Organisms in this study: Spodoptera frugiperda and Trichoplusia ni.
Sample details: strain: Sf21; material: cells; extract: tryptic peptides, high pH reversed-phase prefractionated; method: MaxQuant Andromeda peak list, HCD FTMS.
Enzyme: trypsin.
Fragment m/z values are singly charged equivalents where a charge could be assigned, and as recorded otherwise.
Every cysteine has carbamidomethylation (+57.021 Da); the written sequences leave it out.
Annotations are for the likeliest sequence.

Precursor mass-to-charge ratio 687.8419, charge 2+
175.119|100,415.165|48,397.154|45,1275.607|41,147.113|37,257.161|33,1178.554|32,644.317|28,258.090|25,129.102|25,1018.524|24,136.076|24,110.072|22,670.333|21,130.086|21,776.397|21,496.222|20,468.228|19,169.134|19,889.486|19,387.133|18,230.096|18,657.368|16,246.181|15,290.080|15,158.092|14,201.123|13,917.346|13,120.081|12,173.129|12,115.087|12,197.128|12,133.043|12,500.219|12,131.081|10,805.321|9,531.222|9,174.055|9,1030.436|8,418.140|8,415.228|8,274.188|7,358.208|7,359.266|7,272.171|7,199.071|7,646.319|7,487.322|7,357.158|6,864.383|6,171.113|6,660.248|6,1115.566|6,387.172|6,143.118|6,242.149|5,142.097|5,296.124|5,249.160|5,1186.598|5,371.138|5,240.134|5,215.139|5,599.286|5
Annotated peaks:
* 147.113 = y1
* 246.181 = y2
* 359.266 = y3
* 487.322 = y4
* 776.397 = y6
* 889.486 = y7
* 1018.524 = y8
* 1178.554 = y9
* 1275.607 = y10
* 197.128 = b2
* 357.158 = b3
* 599.286 = b5
* 129.102 = y1-18
* 130.086 = y1-17
* 169.134 = a2
* 387.133 = internal PCE
* 418.140 = internal CEQ
* 500.219 = internal PCEL
* 531.222 = internal LCEQ
* 660.248 = internal PCELC
* 133.043 = immonium C(cam)
Likeliest peptide: VPCELCEQLVK
Estimated confidence: firm
Elemental formula: C58H99N15O19S2 | Matched intensity: 35% | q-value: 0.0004 | Measured neutral mass: 1373.669 Da | Order not fixed by the main ion series: C6-E7